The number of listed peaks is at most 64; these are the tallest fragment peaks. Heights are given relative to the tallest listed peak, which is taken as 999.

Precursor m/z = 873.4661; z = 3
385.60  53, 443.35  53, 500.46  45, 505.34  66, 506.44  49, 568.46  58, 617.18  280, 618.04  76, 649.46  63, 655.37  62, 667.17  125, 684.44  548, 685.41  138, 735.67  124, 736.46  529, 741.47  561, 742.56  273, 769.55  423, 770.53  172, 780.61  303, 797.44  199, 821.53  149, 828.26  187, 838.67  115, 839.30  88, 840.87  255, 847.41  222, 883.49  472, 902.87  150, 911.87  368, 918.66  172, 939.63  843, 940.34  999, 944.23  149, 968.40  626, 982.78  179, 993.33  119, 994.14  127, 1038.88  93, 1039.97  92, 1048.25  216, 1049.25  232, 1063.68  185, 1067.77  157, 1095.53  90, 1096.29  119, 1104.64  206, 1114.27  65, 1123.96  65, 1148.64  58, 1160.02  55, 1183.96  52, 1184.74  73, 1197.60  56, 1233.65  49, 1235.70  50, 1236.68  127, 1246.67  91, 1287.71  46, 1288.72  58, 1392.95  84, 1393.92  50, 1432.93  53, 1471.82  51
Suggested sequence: DTIVLLC[Carbamidomethyl]KPE[Carbamidomethyl]PELNAAIPSANPAK
Posterior probability: 20%
Other contenders: DTIVLLC[Carbamidomethyl]KPEPE[Carbamidomethyl]LNAAIPSANPAK (10%); DTIVLLC[Carbamidomethyl]K[Carbamidomethyl]PEPELNAAIPSANPAK (10%); anything else (60%)
These differ only in where the modification sits.
Observed mass: 2617.376 Da
Peak identities, assuming the first: 500.46 y5; 655.37 b6; 684.44 y7; 685.41 y7 13C; 797.44 y8; 838.67 y16 2+; 840.87 b14 2+; 902.87 y17 2+ or b16-H2O 2+; 911.87 b16 2+; 939.63 y10; 968.40 b17 2+; 982.78 y18 2+; 1095.53 y20 2+ or b20 2+; 1148.64 y12-H2O; 1236.68 b23 2+; 1392.95 y14; 1393.92 y14 13C

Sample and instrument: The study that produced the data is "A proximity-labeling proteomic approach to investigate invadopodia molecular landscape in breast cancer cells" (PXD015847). Sample source (organism): Homo sapiens. Sample conditions: strain: MDA-MB-231; material: cells; extract: avidin pulldown of biotinylated proteins. Protease used: trypsin. Note that the instrument was LTQ Orbitrap Velos. Low-resolution MS/MS; allow 0.5 m/z on fragment masses.